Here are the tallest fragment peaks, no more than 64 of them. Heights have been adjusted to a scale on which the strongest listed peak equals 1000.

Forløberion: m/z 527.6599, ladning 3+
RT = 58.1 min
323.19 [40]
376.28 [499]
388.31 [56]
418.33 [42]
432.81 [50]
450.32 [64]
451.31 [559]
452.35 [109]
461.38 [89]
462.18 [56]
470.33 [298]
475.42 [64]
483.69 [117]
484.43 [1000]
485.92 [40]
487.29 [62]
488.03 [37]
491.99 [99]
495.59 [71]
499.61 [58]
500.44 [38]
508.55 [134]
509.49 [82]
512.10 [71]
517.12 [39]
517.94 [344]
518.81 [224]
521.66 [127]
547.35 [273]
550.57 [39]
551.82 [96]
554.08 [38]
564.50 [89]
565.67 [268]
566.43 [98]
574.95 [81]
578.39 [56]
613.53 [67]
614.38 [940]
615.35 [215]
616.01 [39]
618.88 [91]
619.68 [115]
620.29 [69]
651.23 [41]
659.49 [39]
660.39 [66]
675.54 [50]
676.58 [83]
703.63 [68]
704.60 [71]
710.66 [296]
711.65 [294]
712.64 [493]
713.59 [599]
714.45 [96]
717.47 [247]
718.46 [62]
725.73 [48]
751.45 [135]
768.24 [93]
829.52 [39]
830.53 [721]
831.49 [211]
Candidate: [TMTpro]-IEIGLHYK[TMTpro] (0.99)
Mods: a TMTpro tag on the N-terminus and a TMTpro tag on K8
Chemical formula: C62[13C]14H123N13[15N]4O18
Calculated monoisotopic mass: 1579.9583 Da
Precursor error: -0.3 ppm
Backbone bonds with an ion: 7 of 7
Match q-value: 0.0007
Neutral mass: 1579.958 Da
Explained peaks:
m/z 376.28: y3 2+
m/z 418.33: b1
m/z 432.81: y4 2+
m/z 451.31: y1
m/z 452.35: y1 isotope
m/z 461.38: y5 2+
m/z 484.43: b6 2+
m/z 517.94: y6 2+
m/z 521.66: precursor-H2O 3+
m/z 547.35: b2
m/z 614.38: y2
m/z 615.35: y2 isotope
m/z 660.39: b3
m/z 717.47: b4
m/z 718.46: b4 isotope
m/z 751.45: y3
m/z 830.53: b5
m/z 831.49: b5 isotope

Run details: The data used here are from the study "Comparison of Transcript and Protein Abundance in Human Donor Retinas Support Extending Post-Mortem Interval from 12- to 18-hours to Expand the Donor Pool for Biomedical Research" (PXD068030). Source organism: Homo sapiens. Retina punches were lysed in SDS/TEAB by bead beating and sonication, then S-Trap trypsin digested and TMTpro 16-plex labelled. The mixture was split into 20 online high-pH fractions, then run on low-pH 140-min RP LC on an Orbitrap Eclipse with SPS-MS3. Experimental condition: material: retina (macular punch inferior to fovea); mixed in multiplex: post-mortem interval 12 h and 18 h, 7 donors; fraction: high pH fraction 32% acetonitrile. Protease: trypsin. The instrument was Orbitrap Eclipse, and the fragmentation method was CID. Fragment tolerance: 0.5 m/z.